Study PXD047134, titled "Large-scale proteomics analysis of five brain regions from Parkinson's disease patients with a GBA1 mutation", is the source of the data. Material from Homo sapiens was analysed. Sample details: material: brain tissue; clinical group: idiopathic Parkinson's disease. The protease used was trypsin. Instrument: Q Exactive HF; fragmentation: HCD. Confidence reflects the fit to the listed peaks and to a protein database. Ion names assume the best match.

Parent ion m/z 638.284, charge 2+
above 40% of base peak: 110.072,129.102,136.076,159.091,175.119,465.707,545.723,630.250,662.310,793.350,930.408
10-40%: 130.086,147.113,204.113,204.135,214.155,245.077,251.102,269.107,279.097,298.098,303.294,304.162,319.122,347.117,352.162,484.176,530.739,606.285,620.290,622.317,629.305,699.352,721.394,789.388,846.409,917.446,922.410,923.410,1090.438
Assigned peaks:
129.102	y1-H2O
130.086	y1-NH3
136.076	Imm-Y
147.113	y1
251.102	a2
279.097	b2
606.285	precursor-CH4SO 2+
622.317	y5
721.394	y6
Likeliest peptide: YDEM(ox)VESMKK 90%
Chemical formula: C53H86N12O20S2; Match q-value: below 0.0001; Neutral mass: 1274.553 Da; Residues the ladder does not order: Y1-D2, E3-M4, E6-K9
Likely interfering peptide: WC(cam)HMTQEER, charge 2, m/z 638.76; its peaks: y1 175.119, y2 304.162, b2 347.117, b3 484.176, y5 662.310, y6 793.350, y7 930.408, y8 1090.438